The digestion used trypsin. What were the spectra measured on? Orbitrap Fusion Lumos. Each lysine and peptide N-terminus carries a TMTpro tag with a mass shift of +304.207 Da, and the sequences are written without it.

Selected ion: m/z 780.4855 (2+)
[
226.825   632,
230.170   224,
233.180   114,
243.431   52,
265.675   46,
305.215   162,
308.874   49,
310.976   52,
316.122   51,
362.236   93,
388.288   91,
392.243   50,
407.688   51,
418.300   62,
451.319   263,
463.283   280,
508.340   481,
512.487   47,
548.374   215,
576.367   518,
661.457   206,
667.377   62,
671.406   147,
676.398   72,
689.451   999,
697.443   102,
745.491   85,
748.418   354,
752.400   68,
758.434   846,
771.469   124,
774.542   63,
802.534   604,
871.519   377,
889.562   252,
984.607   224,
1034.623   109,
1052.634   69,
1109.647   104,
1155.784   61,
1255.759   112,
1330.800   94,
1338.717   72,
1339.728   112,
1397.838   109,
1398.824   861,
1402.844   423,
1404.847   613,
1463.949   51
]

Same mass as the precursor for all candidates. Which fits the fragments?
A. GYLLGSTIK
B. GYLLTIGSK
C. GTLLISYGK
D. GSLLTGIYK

Candidate C. The number of matched b and y ions is 3 for A, 3 for B, 14 for C and 3 for D.

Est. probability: 0.99
Marked peaks:
mz,ion
451.319,y1
508.340,y2
671.406,y3
758.434,y4
871.519,y5
984.607,y6
362.236,b1
463.283,b2
576.367,b3
689.451,b4
802.534,b5
889.562,b6
1052.634,b7
1109.647,b8
1034.623,b7-H2O
548.374,a3
661.457,a4
774.542,a5
305.215,cleaved tag